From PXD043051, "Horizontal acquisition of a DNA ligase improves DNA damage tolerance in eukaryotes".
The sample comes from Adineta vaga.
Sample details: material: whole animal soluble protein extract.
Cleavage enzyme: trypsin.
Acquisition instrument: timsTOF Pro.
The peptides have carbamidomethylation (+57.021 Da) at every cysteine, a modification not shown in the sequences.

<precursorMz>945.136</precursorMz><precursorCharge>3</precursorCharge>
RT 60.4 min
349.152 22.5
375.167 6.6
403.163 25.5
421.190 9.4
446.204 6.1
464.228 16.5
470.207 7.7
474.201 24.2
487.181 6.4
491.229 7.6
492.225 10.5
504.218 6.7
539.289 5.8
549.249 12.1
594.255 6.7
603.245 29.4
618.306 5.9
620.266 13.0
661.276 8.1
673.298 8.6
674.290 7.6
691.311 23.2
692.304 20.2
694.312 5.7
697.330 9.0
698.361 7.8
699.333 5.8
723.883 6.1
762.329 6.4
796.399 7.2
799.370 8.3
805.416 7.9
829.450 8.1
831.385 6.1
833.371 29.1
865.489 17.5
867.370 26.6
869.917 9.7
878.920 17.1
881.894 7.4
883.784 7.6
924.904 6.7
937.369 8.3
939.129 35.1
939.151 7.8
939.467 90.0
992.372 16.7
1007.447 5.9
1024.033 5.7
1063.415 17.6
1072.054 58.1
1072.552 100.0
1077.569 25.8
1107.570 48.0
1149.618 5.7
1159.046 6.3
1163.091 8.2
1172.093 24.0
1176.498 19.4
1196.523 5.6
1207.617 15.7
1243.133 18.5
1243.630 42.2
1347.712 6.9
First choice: QGYAAEAPYDAIHVGAAAPDTPHELIR
Est. probability: 90%
Elemental formula: C126H189N35O40
Theoretical neutral mass: 2832.3831 Da
Matched intensity: 67%
Neutral mass: 2832.386 Da
What each peak is:
349.152 22.5 b3
375.167 6.6 ?
403.163 25.5 b4-NH3
421.190 9.4 ?
446.204 6.1 ?
464.228 16.5 ?
470.207 7.7 ?
474.201 24.2 b5-NH3
487.181 6.4 ?
491.229 7.6 b5
492.225 10.5 ?
504.218 6.7 ?
539.289 5.8 y9++
549.249 12.1 ?
594.255 6.7 ?
603.245 29.4 b6-NH3
618.306 5.9 ?
620.266 13.0 b6
661.276 8.1 ?
673.298 8.6 b7-H2O
674.290 7.6 b7-NH3
691.311 23.2 b7
692.304 20.2 ?
694.312 5.7 b13++
697.330 9.0 internal PYDAIH
698.361 7.8 ?
699.333 5.8 ?
723.883 6.1 y14++
762.329 6.4 ?
796.399 7.2 ?
799.370 8.3 b16-NH3++
805.416 7.9 ?
829.450 8.1 ?
831.385 6.1 ?
833.371 29.1 ?
865.489 17.5 y7
867.370 26.6 ?
869.917 9.7 b18-H2O++
878.920 17.1 b18++
881.894 7.4 ?
883.784 7.6 ?
924.904 6.7 ?
937.369 8.3 ?
939.129 35.1 precursor-H2O+++
939.151 7.8 ?
939.467 90.0 precursor-NH3+++
992.372 16.7 ?
1007.447 5.9 ?
1024.033 5.7 ?
1063.415 17.6 ?
1072.054 58.1 y20++
1072.552 100.0 y20++ iso1
1077.569 25.8 y9
1107.570 48.0 y21++
1149.618 5.7 ?
1159.046 6.3 ?
1163.091 8.2 y22-H2O++
1172.093 24.0 y22++
1176.498 19.4 ?
1196.523 5.6 ?
1207.617 15.7 y23++
1243.133 18.5 y24++
1243.630 42.2 y24++ iso1
1347.712 6.9 y13